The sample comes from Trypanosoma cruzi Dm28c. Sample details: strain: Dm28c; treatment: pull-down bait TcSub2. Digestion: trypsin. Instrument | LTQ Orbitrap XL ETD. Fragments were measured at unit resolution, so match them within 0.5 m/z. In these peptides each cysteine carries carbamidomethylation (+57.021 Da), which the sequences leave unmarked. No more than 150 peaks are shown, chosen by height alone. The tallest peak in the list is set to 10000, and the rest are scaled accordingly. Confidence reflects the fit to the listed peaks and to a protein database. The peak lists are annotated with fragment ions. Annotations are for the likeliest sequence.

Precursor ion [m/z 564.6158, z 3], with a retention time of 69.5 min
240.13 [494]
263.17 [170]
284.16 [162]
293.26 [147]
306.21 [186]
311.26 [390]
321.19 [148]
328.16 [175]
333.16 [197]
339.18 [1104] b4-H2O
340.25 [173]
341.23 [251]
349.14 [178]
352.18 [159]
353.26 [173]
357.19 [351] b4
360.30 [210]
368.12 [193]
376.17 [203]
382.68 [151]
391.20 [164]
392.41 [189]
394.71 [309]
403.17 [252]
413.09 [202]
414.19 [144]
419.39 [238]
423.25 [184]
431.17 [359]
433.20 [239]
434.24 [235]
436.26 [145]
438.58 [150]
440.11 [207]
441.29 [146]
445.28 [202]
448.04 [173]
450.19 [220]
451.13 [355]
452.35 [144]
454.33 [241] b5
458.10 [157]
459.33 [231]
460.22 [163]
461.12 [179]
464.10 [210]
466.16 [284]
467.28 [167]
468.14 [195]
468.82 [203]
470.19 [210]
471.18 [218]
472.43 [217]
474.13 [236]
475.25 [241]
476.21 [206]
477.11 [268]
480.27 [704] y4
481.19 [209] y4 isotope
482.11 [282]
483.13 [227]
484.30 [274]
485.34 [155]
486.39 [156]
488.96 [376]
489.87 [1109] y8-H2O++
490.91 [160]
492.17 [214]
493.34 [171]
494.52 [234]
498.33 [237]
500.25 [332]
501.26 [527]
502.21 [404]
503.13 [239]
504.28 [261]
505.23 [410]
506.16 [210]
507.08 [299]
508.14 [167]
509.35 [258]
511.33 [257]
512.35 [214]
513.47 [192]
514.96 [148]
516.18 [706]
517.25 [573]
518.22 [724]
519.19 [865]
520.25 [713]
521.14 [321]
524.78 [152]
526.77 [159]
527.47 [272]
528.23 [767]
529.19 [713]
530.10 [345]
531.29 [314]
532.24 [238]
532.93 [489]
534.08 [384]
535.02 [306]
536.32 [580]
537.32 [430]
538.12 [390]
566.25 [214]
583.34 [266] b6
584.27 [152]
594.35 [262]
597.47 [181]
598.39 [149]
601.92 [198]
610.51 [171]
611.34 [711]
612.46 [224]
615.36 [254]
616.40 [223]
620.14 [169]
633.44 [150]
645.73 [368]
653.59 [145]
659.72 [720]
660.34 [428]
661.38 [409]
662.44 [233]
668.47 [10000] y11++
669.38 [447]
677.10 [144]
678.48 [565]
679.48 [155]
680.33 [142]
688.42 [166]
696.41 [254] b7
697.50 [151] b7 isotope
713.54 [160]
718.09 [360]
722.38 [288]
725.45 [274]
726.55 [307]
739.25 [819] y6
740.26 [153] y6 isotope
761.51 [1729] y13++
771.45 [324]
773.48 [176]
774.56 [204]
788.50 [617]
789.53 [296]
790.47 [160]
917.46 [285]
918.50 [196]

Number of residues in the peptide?
Residue count: 15.

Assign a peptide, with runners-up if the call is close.
GLSVPELT(+27.99)QQMFDAK (prob. 0.90)

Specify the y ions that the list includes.
y4, y6, y11 and y13.